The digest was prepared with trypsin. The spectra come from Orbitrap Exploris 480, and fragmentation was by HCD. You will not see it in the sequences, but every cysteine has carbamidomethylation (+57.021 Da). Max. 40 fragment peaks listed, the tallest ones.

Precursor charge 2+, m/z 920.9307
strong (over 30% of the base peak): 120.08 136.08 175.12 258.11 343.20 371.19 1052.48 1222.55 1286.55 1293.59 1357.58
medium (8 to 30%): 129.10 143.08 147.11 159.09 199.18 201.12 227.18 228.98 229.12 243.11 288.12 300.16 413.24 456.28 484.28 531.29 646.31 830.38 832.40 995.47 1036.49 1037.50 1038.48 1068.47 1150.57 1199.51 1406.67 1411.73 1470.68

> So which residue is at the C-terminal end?
Arginine (R).

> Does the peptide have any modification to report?
Yes, record oxidation on M8.

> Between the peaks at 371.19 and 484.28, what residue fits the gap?
The two peaks differ by 113.09; this matches leucine or isoleucine (L/I), residue mass 113.08.

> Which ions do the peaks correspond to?
175.12 y1, 531.29 y4, 646.31 y5, 832.40 y6, 995.47 y7, 1052.48 y8, 1199.51 y9, 1286.55 y10, 1357.58 y11, 1470.68 y12, 143.08 b2, 258.11 b3, 371.19 b4, 484.28 b5, 1222.55 y10-CH4SO, 1293.59 y11-CH4SO, 1406.67 y12-CH4SO, 343.20 a4, 456.28 a5, 199.18 int(LL-CO), 201.12 int(DL-CO), 227.18 int(LL), 229.12 int(DL), 300.16 int(ADL), 413.24 int(ADLL), 136.08 immonium Y, 159.09 immonium W

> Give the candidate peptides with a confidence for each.
AADLLASM[Oxidation]GYWDNIER, firm

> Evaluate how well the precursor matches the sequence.
The calculated m/z equals 920.9304; accordingly, the error equals +0.4 ppm.

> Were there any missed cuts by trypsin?
Missed sites: 0.

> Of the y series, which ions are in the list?
y1, y4, y5, y6, y7, y8, y9, y10, y11 and y12.

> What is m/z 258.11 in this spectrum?
Ion b3 is the peak at m/z 258.11: the first 3 residues (AAD), charge 1+.